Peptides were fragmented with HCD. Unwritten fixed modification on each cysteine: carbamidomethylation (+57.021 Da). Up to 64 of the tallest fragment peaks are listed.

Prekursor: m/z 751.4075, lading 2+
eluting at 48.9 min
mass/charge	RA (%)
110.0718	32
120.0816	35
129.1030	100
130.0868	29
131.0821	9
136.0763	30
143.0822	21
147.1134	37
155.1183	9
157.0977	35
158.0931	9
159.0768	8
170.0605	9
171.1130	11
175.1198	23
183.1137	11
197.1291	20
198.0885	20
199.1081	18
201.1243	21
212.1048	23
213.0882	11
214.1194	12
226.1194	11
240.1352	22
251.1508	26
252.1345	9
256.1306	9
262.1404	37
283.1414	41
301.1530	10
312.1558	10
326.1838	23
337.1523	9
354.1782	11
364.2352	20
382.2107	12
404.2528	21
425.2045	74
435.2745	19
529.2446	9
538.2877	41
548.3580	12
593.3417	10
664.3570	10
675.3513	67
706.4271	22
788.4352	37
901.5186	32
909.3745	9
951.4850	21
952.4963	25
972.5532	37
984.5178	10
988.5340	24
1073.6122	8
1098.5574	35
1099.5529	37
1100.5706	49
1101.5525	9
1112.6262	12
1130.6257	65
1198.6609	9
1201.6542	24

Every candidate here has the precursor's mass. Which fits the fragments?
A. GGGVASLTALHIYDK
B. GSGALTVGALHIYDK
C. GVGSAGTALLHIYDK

It is C, GVGSAGTALLHIYDK. Matched b and y fragment ions: 7 for A, 6 for B and 14 for C.

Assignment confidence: 99%
Assignments: Imm-H (110.0718); a2 (129.1030); y1-NH3 (130.0868); int SA-CO (131.0821); Imm-Y (136.0763); y1 (147.1134); b2 (157.0977); int SA (159.0768); b3 (214.1194); int LH (251.1508); y2 (262.1404); b4-H2O (283.1414); b4 (301.1530); b5-H2O (354.1782); int LLH (364.2352); y3 (425.2045); int ALLH (435.2745); int HIYD (529.2446); y4 (538.2877); y13-H2O++ (664.3570); y5 (675.3513); y6 (788.4352); y7 (901.5186); y8 (972.5532); y9 (1073.6122); y10-H2O (1112.6262); y10 (1130.6257); y11 (1201.6542)